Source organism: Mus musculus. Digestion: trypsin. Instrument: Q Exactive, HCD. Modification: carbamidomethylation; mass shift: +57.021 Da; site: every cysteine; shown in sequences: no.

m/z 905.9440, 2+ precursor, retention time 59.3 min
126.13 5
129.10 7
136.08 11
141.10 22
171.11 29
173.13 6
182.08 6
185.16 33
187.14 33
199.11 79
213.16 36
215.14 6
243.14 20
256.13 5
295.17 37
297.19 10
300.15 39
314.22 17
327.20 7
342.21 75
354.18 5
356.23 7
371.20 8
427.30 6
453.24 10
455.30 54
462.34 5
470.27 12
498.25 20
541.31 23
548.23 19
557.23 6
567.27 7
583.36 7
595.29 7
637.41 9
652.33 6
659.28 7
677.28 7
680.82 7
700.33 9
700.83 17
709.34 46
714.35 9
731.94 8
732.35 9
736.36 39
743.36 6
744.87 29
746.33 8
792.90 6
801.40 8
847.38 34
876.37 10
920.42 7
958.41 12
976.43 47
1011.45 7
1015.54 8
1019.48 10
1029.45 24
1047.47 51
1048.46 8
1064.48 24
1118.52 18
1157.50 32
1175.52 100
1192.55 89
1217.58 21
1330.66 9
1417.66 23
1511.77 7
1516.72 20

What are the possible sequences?
TPTPTSFDEAQK(gg)VIY
How sure: near certain
Alternative assignments: n/a

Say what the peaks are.
Y immonium 136.08, a2 171.11, y1 182.08, VI-CO internal 185.16, b2 199.11, VI internal 213.16, y2 295.17, b3 300.15, K(gg)V-CO internal 314.22, K(gg)V internal 342.21, QK(gg) internal 371.20, K(gg)VI internal 455.30, QK(gg)V internal 470.27, b5 498.25, AQK(gg)V internal 541.31, PTSFD internal 548.23, b6-H2O 567.27, b12-H2O++ 700.33, b12-NH3++ 700.83, b12++ 709.34, b7-H2O 714.35, b7 732.35, b8 847.38, b9-H2O 958.41, b9 976.43, b10-H2O 1029.45, b10 1047.47, b11-H2O 1157.50, b11 1175.52, b12 1417.66, b13 1516.72

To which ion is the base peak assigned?
At m/z 1175.52: b11, corresponding to the first 11 residues (TPTPTSFDEAQ), charge 1+.

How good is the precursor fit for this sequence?
Calculated m/z 905.9465 implies an error of -2.8 ppm.